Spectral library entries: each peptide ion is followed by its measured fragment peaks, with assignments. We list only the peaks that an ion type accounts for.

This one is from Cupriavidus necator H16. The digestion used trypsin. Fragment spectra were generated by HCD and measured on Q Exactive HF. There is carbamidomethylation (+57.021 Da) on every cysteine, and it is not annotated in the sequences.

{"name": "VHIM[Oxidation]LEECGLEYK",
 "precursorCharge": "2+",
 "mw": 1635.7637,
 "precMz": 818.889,
 "x": [129.10,130.09,136.08,147.11,209.14,223.16,237.13,243.13,251.15,261.13,292.17,310.18,322.22,350.22,421.21,433.26,439.22,497.25,543.24,552.30,582.34,609.32,610.34,675.38,739.38,769.36,786.89,809.88,850.42,868.42,898.40,1009.43,1021.47,1027.44,1085.48,1134.56,1140.53,1170.57,1198.56,1223.56,1263.61,1287.56,1327.60,1336.65,1400.65,1426.67,1490.66],
 "rel": [12,6,14,13,13,6,100,1,8,4,2,26,2,35,6,2,9,10,2,2,2,6,5,1,5,41,15,3,1,3,8,2,2,14,8,3,18,5,6,25,5,24,10,33,32,1,2],
 "ion": ["y1-H2O+","y1-NH3+","imm Y","y1+","a2+","internal HI-CO","b2+","internal LE","internal HI","internal IM[Oxidation]","y2-H2O+","y2+","a3+","b3+","y3-H2O+","b4-CH4SO+","y3+","b4+","b9++","y4+","a5+","y5+","b5+","b6-CH4SO+","b6+","y6+","precursor-CH4SO++","precursor-H2O++","b7-H2O+","b7+","y7+","y8-H2O+","b9-CH4SO+","y8+","b9+","b10-CH4SO+","y9+","a10+","b10+","y10-CH4SO+","b11-CH4SO+","y10+","b11+","y11-CH4SO+","y11+","b12-CH4SO+","b12+"]}
Match probability: 0.99

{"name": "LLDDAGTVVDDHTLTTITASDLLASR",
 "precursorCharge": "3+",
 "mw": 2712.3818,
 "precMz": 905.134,
 "x": [187.14,199.18,201.12,215.14,227.18,229.12,230.11,231.06,244.09,262.15,302.10,333.19,342.20,344.14,359.12,387.19,415.18,439.22,446.27,457.23,500.27,528.27,559.36,585.29,668.32,674.38,686.34,761.41,767.40,800.44,832.45,857.95,915.47,933.50,956.00,956.50,965.00,1005.53,1014.53,1046.58,1056.05,1065.06,1084.56,1093.57,1120.08,1120.58,1129.09,1147.63,1177.60,1186.60,1235.11,1244.11,1248.68,1291.66,1300.66,1361.76,1462.81,1599.87,1714.90,1829.92,1929.00],
 "rel": [5,100,3,5,41,5,3,3,3,6,13,13,20,10,3,5,19,3,9,12,8,9,24,3,8,11,3,33,6,8,38,5,8,91,5,6,18,6,16,25,4,14,13,51,6,10,24,33,6,26,22,84,45,3,11,26,21,6,5,8,4],
 "ion": ["internal TL-CO","a2+","internal TV","internal TL","b2+","internal LD","internal AGT","internal DD","internal DAG","y2+","internal DDA","y3+","b3+","internal LDD","internal DDAG","internal ASDL","internal LDDA","b4-H2O+","y4+","b4+","a5+","b5+","y5+","b6+","b7-H2O+","y6+","b7+","y7+","b8-H2O+","y15++","y8+","y16++","y17++","y9+","y18-H2O++","y18-H2O++ isotope","y18++","y19-H2O++","y19++","y10+","y20-H2O++","y20++","y21-H2O++","y21++","y22-H2O++","y22-NH3++","y22++","y11+","y23-H2O++","y23++","y24-H2O++","y24++","y12+","y25-H2O++","y25++","y13+","y14+","y15+","y16+","y17+","y18+"]}
Match probability: 0.99

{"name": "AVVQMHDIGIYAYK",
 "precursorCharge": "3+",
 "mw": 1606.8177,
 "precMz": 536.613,
 "x": [129.10,130.09,136.08,143.12,147.11,171.11,171.15,199.14,200.14,207.11,228.13,235.11,241.11,253.09,269.11,270.18,292.17,310.18,327.20,359.17,381.21,384.13,397.17,405.21,496.23,540.28,544.28,605.80,657.36,660.82,661.32,669.83,710.86,714.38,719.36,768.90,781.37,827.47,866.46,894.45,942.49,951.47,1079.55,1210.59],
 "rel": [13,7,27,100,15,35,4,1,2,5,18,4,2,3,6,2,2,18,1,2,10,4,2,2,3,18,12,13,2,10,22,5,1,14,35,3,7,10,1,8,15,2,14,11],
 "ion": ["y1-H2O+","y1-NH3+","imm Y","a2+","y1+","b2+","internal VV-CO","internal VV","internal VQ-CO","internal YA-CO","internal VQ","internal YA","internal MH-CO","internal HD","internal MH","b3+","y2-H2O+","y2+","internal VVQ","internal VQM","y3+","internal MHD","internal QMH","internal GIYA","internal VQMH","y9++","y4+","y10++","y5+","y11-H2O++","y11-NH3++","y11++","y12-NH3++","y6+","y12++","y13++","b7+","y7+","a8+","b8+","y8+","b9+","y9+","y10+"]}
Match probability: 0.99